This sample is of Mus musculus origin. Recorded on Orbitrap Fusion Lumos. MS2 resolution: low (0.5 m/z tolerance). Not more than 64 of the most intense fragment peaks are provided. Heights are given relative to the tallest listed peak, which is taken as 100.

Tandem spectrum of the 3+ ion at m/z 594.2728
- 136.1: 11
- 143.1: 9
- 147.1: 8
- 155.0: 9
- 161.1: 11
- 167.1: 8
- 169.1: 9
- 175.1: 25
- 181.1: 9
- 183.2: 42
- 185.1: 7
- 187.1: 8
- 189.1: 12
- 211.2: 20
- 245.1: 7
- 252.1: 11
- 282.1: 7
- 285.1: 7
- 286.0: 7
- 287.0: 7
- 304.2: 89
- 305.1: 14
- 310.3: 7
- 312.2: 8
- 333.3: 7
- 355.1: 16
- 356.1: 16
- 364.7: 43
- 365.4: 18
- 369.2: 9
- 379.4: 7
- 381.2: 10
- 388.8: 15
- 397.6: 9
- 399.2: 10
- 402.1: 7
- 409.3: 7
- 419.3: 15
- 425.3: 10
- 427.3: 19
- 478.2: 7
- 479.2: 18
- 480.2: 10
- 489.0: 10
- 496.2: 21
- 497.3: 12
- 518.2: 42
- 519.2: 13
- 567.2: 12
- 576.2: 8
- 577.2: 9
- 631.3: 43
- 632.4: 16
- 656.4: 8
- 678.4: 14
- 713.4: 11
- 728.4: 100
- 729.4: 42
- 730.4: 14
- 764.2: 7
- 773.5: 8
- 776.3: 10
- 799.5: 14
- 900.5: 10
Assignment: STPT[+79.9663]AEDVTAPLVDER, 0.45 / ST[+79.9663]PTAEDVTAPLVDER, 0.40 / S[+79.9663]TPTAEDVTAPLVDER, 0.10
The fragments leave the site open.
Protein: Microtubule-associated protein tau (Mapt, P10637) | Location: 57-72 | Protein's organism: Mus musculus | Observed mass: 1779.797 Da
Peak labels, assuming the first: a2 161.1; y1 175.1; b4-H3PO4 2+ 185.1; b2 189.1; y2 304.2; y6 2+ 364.7; b4-H3PO4 369.2; y3-NH3 402.1; y3 419.3; b10-H3PO4 2+ 478.2; y4 518.2; y4 13C 519.2; y5 631.3; y6 728.4; y6 13C 729.4; b7-H2O 764.2; y7 799.5; y8 900.5